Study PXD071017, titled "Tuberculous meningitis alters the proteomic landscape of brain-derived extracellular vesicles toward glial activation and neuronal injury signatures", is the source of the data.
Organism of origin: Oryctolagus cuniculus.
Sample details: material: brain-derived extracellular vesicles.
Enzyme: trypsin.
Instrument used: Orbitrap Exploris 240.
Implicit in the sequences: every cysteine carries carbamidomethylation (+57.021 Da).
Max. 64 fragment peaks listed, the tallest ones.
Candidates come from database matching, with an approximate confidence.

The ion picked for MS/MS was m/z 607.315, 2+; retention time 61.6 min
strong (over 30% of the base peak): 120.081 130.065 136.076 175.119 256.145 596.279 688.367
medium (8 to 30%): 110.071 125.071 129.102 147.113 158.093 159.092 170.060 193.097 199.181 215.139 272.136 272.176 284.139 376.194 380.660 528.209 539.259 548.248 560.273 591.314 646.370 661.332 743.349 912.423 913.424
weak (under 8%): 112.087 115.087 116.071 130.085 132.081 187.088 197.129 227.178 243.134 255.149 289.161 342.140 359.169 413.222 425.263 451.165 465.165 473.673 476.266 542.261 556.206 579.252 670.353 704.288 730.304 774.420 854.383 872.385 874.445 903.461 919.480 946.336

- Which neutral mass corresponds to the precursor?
  1212.615 Da = 2 × (m/z − 1.00728).

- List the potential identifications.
  ELPWPPAFEK, probability 0.99

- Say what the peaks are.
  {"120.081": "immonium F", "129.102": "y1-H2O", "130.085": "y1-NH3", "147.113": "y1", "159.092": "immonium W", "215.139": "a2", "243.134": "b2", "413.222": "internal PPAF", "542.261": "internal PPAFE", "591.314": "y5", "670.353": "y6-H2O", "688.367": "y6", "874.445": "y7"}
Another precursor seems to contribute: RFDEILEASDGIMVAR, charge 3, m/z 607.98; its peaks: y1 175.119, y4 476.266, b4 548.248, y6 646.370, b5 661.332, b6 774.420, b7 903.461